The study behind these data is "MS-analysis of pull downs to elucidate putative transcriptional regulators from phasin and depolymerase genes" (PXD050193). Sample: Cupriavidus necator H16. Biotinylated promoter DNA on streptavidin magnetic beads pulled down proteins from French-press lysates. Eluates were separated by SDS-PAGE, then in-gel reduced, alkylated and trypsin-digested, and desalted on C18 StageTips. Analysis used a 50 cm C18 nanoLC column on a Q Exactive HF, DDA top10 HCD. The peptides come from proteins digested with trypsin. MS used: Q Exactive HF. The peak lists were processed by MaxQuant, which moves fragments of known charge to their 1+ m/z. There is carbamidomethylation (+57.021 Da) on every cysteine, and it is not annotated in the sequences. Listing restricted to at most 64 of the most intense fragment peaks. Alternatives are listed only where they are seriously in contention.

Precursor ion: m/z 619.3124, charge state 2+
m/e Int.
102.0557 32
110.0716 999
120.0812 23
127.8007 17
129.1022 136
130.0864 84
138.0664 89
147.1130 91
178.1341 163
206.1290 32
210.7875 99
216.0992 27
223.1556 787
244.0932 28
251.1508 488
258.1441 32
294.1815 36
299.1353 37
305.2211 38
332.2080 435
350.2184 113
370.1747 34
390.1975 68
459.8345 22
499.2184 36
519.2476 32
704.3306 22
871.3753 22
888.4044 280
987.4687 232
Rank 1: HIVPSNAENEK
Probability: 0.99
Not ruled out: none
Mods: none
Elemental formula: C52H84N16O19
Intensity explained: 89%
Protein's organism: Cupriavidus necator
Annotated peaks:
imm. E	102.0557
imm. H	110.0716
y1-H2O	129.1022
y1-NH3	130.0864
y1	147.1130
int. EN-CO	216.0992
a2	223.1556
int. EN	244.0932
b2	251.1508
y2-H2O	258.1441
int. PSN	299.1353
b3-H2O	332.2080
b3	350.2184
int. PSNA	370.1747
y3	390.1975
int. PSNAE	499.2184
y4	519.2476
y6	704.3306
y8-NH3	871.3753
y8	888.4044
y9	987.4687